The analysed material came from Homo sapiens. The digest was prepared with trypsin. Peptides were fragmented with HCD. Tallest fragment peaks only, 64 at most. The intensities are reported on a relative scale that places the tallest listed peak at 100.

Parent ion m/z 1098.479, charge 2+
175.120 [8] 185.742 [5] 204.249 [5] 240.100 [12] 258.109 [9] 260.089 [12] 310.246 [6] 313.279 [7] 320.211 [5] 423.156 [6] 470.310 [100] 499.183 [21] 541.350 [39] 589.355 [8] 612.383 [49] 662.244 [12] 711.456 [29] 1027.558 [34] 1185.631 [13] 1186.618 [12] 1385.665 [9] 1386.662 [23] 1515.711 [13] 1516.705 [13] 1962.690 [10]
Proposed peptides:
#1 (ac)-EQSGDYEC(cam)SASNDVAAPVVR (90%)
PTMs: acetylation on the N-terminus and carbamidomethylation on C8
Chemical formula: C89H138N26O37S
Calculated mass: 2194.9437 Da
Explained intensity: 63%
Bond coverage: 7 of 19
Measured neutral mass: 2194.943 Da
Order taken from the database: E1-C8, S9-A10, S11-D13, P17-V19
Peak annotations:
175.120 [8](y_1) 185.742 [5](none) 204.249 [5](none) 240.100 [12](none) 258.109 [9](none) 260.089 [12](int SGD) 310.246 [6](none) 313.279 [7](none) 320.211 [5](none) 423.156 [6](int SGDY) 470.310 [100](y_4) 499.183 [21](none) 541.350 [39](y_5) 589.355 [8](none) 612.383 [49](y_6) 662.244 [12](none) 711.456 [29](y_7) 1027.558 [34](y_10) 1185.631 [13](y_12) 1186.618 [12](none) 1385.665 [9](none) 1386.662 [23](none) 1515.711 [13](none) 1516.705 [13](none) 1962.690 [10](none)